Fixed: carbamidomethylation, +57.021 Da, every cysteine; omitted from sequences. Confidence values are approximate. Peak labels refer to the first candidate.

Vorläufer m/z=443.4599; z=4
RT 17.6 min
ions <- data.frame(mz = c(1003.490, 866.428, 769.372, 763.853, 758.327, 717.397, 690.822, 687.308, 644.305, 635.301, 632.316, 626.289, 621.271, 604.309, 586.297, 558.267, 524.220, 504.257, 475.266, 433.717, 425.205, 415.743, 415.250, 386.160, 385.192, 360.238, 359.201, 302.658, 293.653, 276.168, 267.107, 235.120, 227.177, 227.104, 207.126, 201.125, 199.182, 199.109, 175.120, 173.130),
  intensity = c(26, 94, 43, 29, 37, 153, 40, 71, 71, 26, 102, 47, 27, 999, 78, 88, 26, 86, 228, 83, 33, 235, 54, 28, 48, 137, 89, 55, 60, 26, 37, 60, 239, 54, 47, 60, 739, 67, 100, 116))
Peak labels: y1 175.12 | y4 504.26 | y5 632.32 | y6 769.37 | y6^2+ 385.19 | y7 866.43 | y7^2+ 433.72 | y8 1003.49 | y10^2+ 635.30 | y12^2+ 763.85 | y7-NH3^2+ 425.21 | y10-H2O^2+ 626.29 | y11-NH3^2+ 690.82
Candidates:
* FPEQHEHPHQSNQR | 99%
Calculated mass: 1769.7982 Da; Precursor mass error: +6.9 ppm; Share of listed intensity explained: 16%; Bonds covered: 8 of 13; Order taken from the database: F1-P2, E3-Q4, H5-E6, S11-Q13

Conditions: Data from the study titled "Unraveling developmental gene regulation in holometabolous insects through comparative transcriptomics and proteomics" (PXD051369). The sample was taken from Bombyx mori. Recorded for this sample: material: whole animal; time: egg, freshly laid (white); stage: egg. Protein digestion was performed with trypsin. Spectra were recorded on Orbitrap Exploris 480 using HCD fragmentation.